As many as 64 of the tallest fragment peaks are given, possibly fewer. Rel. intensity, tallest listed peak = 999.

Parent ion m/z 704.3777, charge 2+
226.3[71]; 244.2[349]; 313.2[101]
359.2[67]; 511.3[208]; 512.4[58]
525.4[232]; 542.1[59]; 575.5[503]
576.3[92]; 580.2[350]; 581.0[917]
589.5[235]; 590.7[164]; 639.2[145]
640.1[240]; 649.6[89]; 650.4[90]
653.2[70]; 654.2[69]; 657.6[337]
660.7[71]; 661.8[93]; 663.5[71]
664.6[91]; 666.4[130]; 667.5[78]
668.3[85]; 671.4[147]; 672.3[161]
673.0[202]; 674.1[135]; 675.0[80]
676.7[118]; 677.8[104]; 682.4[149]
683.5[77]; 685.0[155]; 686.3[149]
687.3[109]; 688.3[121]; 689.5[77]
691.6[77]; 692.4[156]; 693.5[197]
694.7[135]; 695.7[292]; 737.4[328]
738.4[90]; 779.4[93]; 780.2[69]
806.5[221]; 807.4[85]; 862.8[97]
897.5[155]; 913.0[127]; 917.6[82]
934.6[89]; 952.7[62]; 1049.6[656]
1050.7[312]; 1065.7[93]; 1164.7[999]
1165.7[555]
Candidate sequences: {"TEQPSKPEPAVPK": "99%"}
PTMs: none; Formula: C62H102N16O21; Mass error: +0.2 ppm; Matched intensity: 40%; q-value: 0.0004; Neutral mass: 1406.741 Da; Residues the ladder does not order: T1-E2, S5-K6, P7-E8, P9-A10, P12-K13
Annotation:
ion	m/z
y2	244.2
y5	511.3
y7	737.4
y9	952.7
y10	1049.6
y11^2	589.5
b3	359.2
b6	671.4
b8	897.5
b10	1065.7
b11	1164.7
y2-H2O	226.3
y9-H2O	934.6
b6-H2O	653.2
y10^2 or b5-H2O	525.4
y5 isotope	512.4
y7 isotope	738.4
y10 isotope	1050.7
b11 isotope	1165.7

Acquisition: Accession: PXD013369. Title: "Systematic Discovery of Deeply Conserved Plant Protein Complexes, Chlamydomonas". Sample origin: Chlamydomonas reinhardtii. Co-fractionation mass spectrometry (CF-MS) of Chlamydomonas reinhardtii native protein extracts, used to find conserved plant protein complexes. Whole-organism extract of strain UTEX 90 was separated by size exclusion and by ion exchange chromatography. An attempted nuclear extract of the cell-wall-less strain UTEX 2337 was separated by size exclusion. Each fraction was analysed by LC-MS/MS. Recorded for this sample: run type: fraction series; strain: UTEX 2337 (cell wall-less); material: whole cells; extract: nuclear extract (CelLytic PN kit); method: size exclusion fractionation (BioSep-SEC-s4000), Orbitrap Fusion; fraction: 27. Digestion was done with trypsin. Fragments were measured at unit resolution, so match them within 0.5 m/z.